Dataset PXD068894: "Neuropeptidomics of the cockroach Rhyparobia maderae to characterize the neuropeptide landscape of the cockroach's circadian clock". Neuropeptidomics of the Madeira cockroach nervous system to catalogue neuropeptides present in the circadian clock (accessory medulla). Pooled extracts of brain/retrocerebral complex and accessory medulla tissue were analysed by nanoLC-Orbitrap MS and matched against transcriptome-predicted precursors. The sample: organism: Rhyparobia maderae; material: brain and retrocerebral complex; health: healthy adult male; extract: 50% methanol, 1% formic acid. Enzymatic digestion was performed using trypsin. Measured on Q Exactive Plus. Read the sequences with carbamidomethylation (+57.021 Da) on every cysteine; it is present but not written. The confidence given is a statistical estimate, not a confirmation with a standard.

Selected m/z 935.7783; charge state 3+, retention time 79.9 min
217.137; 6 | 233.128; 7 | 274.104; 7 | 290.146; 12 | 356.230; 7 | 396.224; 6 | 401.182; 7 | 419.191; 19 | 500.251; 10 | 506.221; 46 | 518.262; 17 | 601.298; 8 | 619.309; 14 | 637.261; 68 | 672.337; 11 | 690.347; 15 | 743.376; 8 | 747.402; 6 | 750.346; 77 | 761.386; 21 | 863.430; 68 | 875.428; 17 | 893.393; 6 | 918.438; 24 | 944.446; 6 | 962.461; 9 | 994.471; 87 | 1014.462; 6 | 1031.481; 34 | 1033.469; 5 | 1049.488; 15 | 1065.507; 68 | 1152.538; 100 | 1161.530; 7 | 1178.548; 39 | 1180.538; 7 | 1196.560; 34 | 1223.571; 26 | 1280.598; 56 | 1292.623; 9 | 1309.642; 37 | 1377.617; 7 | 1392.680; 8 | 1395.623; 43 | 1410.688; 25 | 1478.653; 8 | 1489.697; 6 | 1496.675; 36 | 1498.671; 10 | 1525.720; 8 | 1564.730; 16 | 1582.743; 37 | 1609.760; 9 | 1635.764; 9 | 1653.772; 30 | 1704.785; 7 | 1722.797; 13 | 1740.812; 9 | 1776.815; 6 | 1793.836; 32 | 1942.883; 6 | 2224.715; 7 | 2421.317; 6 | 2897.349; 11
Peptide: PYGTVTAANSSFLTDGASAMLIMSEDR [0.99]
Theoretical neutral mass: 2804.2997 Da
Explained intensity: 91%
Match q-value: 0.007
Order not shown by the fragments: P1-T4, S24-E25, D26-R27
Fragment ions:
233.128  a2
274.104  internal TDG
290.146  y2
401.182  b4-H2O
419.191  b4
500.251  b5-H2O
506.221  y4
518.262  b5
601.298  b6-H2O
619.309  b6
637.261  y5
672.337  b7-H2O
690.347  b7
743.376  b8-H2O
750.346  y6
761.386  b8
863.430  y7
875.428  b9
944.446  b10-H2O
962.461  b10
994.471  y8
1014.462  y19-NH3^2+
1031.481  b11-H2O
1049.488  b11
1065.507  y9
1152.538  y10
1178.548  b12-H2O
1196.560  b12
1223.571  y11
1280.598  y12
1292.623  b13-NH3
1309.642  b13
1377.617  y13-H2O
1392.680  b14-H2O
1395.623  y13
1410.688  b14
1478.653  y14-H2O
1496.675  y14
1525.720  b15
1564.730  b16-H2O
1582.743  b16
1609.760  y15
1635.764  b17-H2O
1653.772  b17
1722.797  b18-H2O
1740.812  b18
1793.836  b19-H2O
1942.883  b20